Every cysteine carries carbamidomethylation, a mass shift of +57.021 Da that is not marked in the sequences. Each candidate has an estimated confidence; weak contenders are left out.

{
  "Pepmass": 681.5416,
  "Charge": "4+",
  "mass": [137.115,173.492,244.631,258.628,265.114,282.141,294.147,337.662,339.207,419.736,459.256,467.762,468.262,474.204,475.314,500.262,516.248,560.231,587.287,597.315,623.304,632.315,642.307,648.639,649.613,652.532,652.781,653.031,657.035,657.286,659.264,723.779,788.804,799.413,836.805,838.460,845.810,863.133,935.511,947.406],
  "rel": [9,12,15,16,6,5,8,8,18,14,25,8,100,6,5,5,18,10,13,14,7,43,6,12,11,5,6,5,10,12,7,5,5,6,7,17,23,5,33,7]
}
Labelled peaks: 137.12 -> y(1)-H2O; 258.63 -> b(4) 2+; 265.11 -> b(2)-NH3; 282.14 -> b(2); 294.15 -> b(5) 2+; 337.66 -> b(6) 2+; 339.21 -> y(3); 419.74 -> y(7) 2+; 459.26 -> y(8)-H2O 2+; 468.26 -> y(8) 2+; 474.20 -> b(9) 2+; 475.31 -> y(4); 500.26 -> internal-PEHK[+8.0142]; 516.25 -> b(4); 560.23 -> b(11) 2+; 587.29 -> b(5); 597.32 -> internal-PPEHK[+8.0142]; 652.78 -> y(23) 4+; 653.03 -> y(23) 4+ isotope; 657.04 -> precursor-H3PO4 4+; 657.29 -> b(6)-NH3; 659.26 -> b(13)-H3PO4 2+; 723.78 -> b(14)-H3PO4 2+; 838.46 -> y(7); 845.81 -> b(16)-H3PO4 2+; 935.51 -> y(8); 947.41 -> b(9)
First choice: DR[+10.0083]PHASGTDGDES[+79.9663]EEDPPEHK[+8.0142]PSK[+8.0142] [high, 98%]
Mods: a heavy SILAC label on R2, phosphorylation on S13, a heavy SILAC label on K21 and a heavy SILAC label on K24 | Monoisotopic mass: 2722.1354 Da | Bond coverage: 11 of 23 | Source protein: Trimethylguanosine synthase (TGS1, Q96RS0) | Protein positions: 400-423 | Organism: Homo sapiens

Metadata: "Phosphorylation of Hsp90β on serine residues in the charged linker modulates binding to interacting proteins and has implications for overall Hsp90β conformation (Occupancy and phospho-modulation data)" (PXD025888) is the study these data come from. Source species: Homo sapiens. MS instrument: Orbitrap Fusion.